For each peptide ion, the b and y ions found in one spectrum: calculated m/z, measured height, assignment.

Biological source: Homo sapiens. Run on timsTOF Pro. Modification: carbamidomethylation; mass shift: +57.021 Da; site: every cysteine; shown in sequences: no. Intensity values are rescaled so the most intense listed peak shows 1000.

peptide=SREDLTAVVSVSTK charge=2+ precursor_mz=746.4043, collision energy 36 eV
335.193 / 1000 (y3), 773.379 / 875 (b7), 488.210 / 848 (b4), 872.447 / 831 (b8), 620.361 / 768 (y6)
719.430 / 688 (y7), 521.293 / 527 (y5), 1244.648 / 286 (b12)

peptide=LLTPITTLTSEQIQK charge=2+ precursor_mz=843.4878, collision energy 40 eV
833.436 / 1000 (y7), 1148.616 / 933 (y10), 1358.753 / 603 (y12), 1047.568 / 548 (y9), 946.520 / 504 (y8)
328.223 / 485 (b3), 732.389 / 469 (y6), 227.175 / 316 (b2), 645.357 / 238 (y5), 639.408 / 236 (b6)
516.314 / 236 (y4), 538.360 / 209 (b5), 740.455 / 150 (b7), 425.276 / 131 (b4), 1261.700 / 131 (y11)
275.171 / 129 (y2), 1459.800 / 123 (y13), 388.255 / 122 (y3), 1298.720 / 44 (b12), 1572.884 / 43 (y14)
954.587 / 41 (b9), 1041.619 / 36 (b10), 853.539 / 33 (b8), 1539.863 / 22 (b14), 1411.804 / 12 (b13)
1170.662 / 7 (b11)

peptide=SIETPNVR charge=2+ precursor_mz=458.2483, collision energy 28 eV
586.331 / 1000 (y5), 388.230 / 923 (y3), 431.214 / 493 (b4), 715.373 / 464 (y6), 528.266 / 445 (b5)
274.187 / 378 (y2), 485.283 / 282 (y4)

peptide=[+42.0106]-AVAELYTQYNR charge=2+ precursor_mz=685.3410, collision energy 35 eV
844.395 / 1000 (y6), 413.203 / 926 (b4), 957.479 / 889 (y7), 452.225 / 734 (y3), 1157.559 / 734 (y9)
284.160 / 642 (b3), 681.331 / 611 (y5), 580.284 / 525 (y4), 526.287 / 346 (b5), 213.123 / 259 (b2)
1086.521 / 191 (y8), 790.398 / 56 (b7)

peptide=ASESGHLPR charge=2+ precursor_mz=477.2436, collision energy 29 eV
385.256 / 1000 (y3), 272.172 / 961 (y2), 579.336 / 922 (y5), 522.315 / 766 (y4), 795.411 / 555 (y7)
682.315 / 516 (b7), 666.368 / 453 (y6)

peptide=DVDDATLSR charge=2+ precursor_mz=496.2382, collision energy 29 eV
262.151 / 1000 (y2), 662.347 / 943 (y6), 777.374 / 915 (y7), 476.283 / 766 (y4), 375.235 / 674 (y3)
547.320 / 610 (y5)

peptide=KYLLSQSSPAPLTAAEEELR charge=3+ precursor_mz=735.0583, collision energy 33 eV
918.453 / 1000 (y8), 564.798 / 900 (y10++), 907.488 / 671 (b8), 459.730 / 614 (y8++), 817.405 / 571 (y7)
1128.589 / 557 (y10), 675.331 / 536 (y5), 546.288 / 507 (y4), 1199.627 / 400 (y11), 1285.715 / 400 (b12)
746.368 / 243 (y6), 1172.631 / 214 (b11), 1075.578 / 136 (b10)

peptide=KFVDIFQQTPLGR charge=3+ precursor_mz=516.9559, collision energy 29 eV
442.277 / 1000 (y4), 490.266 / 879 (b4), 603.350 / 879 (b5), 543.325 / 691 (y5), 671.383 / 638 (y6)
878.477 / 537 (b7), 799.442 / 497 (y7), 750.419 / 429 (b6)

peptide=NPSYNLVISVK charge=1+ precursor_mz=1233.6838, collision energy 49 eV
901.478 / 1000 (b8), 772.493 / 948 (y7), 545.366 / 887 (y5), 1087.578 / 600 (b10), 788.394 / 583 (b7)
689.325 / 435 (b6)

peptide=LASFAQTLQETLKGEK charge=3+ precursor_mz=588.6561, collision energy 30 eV
790.420 / 1000 (y14++), 932.505 / 756 (y8), 333.177 / 694 (y3), 825.938 / 663 (y15++), 574.356 / 656 (y5)
804.446 / 562 (y7), 1345.732 / 312 (y12), 675.404 / 294 (y6), 461.272 / 288 (y4)

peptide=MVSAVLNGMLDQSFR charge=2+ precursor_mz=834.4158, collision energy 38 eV
953.451 / 1000 (y8), 652.305 / 882 (y5), 488.254 / 858 (b5), 389.185 / 764 (b4), 1180.578 / 646 (y10)
715.381 / 512 (b7), 537.278 / 457 (y4), 765.389 / 441 (y6), 896.429 / 425 (y7), 772.402 / 417 (b8)
1437.715 / 402 (y13), 601.338 / 339 (b6), 1350.683 / 331 (y12), 1067.494 / 244 (y9)

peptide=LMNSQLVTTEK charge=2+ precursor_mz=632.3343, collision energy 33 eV
1019.537 / 1000 (y9), 377.203 / 979 (y3), 577.319 / 917 (y5), 905.494 / 591 (y8), 478.251 / 471 (y4)
818.462 / 389 (y7), 887.466 / 254 (b8), 1150.577 / 249 (y10), 690.403 / 223 (y6)

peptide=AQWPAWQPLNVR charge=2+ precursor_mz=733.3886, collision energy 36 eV
598.367 / 1000 (y5), 726.426 / 753 (y6), 1080.595 / 753 (y9), 200.103 / 632 (b2), 1266.674 / 506 (y10)
554.272 / 500 (b5), 386.182 / 489 (b3), 483.235 / 454 (b4), 740.352 / 356 (b6), 912.505 / 351 (y7)
983.542 / 310 (y8), 868.410 / 121 (b7)